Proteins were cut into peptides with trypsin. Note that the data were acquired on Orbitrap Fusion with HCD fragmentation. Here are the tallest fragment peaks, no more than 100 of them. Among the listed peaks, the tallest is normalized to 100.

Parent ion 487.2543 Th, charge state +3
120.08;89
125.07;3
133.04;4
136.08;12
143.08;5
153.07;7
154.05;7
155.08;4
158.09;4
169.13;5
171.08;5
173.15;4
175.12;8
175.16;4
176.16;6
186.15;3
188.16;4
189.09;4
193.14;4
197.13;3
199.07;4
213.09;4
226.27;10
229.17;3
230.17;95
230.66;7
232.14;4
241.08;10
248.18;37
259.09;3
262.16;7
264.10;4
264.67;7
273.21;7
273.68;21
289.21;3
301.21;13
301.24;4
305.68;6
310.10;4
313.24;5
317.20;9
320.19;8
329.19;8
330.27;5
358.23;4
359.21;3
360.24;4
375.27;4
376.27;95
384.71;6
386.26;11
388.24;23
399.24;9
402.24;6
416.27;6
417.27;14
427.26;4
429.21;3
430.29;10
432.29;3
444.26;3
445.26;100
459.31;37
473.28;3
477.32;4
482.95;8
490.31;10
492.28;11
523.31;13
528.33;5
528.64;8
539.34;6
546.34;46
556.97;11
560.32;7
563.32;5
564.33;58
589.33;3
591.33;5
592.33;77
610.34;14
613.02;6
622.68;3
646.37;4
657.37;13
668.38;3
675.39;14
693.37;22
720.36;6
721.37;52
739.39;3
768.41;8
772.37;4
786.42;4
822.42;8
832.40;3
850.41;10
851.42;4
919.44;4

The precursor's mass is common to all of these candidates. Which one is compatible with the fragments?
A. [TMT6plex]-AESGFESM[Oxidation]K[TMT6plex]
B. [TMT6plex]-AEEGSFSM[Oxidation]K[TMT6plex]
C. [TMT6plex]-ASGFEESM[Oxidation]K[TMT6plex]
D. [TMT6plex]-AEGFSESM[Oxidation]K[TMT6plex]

C, that is, [TMT6plex]-ASGFEESM[Oxidation]K[TMT6plex]. Matched b and y ions per candidate: 9 for A, 7 for B, 12 for C and 9 for D.

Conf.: 0.99
Labelled peaks: 376.27: y1, 523.31: y2, 262.16: y2^2+, 610.34: y3, 305.68: y3^2+, 739.39: y4, 301.21: b1, 388.24: b2, 445.26: b3, 592.33: b4, 721.37: b5, 850.41: b6, 459.31: y2-64, 546.34: y3-64, 273.68: y3-64^2+, 675.39: y4-64, 832.40: b6-18, 919.44: b7-18, 273.21: a1, 360.24: a2, 417.27: a3, 564.33: a4, 693.37: a5, 241.08: int EE-18, 259.09: int EE, 120.08: Imm-F, 230.17: whole tag